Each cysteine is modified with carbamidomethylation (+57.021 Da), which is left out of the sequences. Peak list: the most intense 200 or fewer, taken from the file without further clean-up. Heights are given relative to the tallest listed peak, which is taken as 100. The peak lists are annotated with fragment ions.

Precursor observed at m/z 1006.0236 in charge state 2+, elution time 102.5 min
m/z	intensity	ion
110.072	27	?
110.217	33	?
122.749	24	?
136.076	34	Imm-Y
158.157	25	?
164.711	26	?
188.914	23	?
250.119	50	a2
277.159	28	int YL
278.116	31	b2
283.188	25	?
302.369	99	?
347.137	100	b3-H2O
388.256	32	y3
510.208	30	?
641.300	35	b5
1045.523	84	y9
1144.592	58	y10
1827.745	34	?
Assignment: NYSYLIIVGDEEVQLQK
Chance of being right: 0.90
Could also be: nothing close
Mods: none
Elemental formula: C91H143N21O30
Intensity explained: 57%
Bonds covered: 5 of 16
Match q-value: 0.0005
Protein: Threonine--tRNA ligase, mitochondrial (MST1, P07236)
Observed mass: 2010.033 Da
Residues the ladder does not order: N1-Y2, S3-L5, G9-Q14, L15-K17

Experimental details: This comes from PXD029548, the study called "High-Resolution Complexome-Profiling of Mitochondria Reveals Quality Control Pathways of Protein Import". The biological source of the sample is Saccharomyces cerevisiae. Mitochondria (1 mg) isolated by differential centrifugation, solubilised in 1% digitonin, separated by blue native gradient PAGE, cryo-sliced (300 µm); slices digested and analysed by LC-MS/MS on an Orbitrap Exploris 480. Experimental condition: material: isolated mitochondria; extract: digitonin-solubilised protein complexes, blue native gel slice; fraction: gel slice 113. The peptides result from digestion with trypsin. The experiment used Orbitrap Exploris 480 as its mass spectrometer.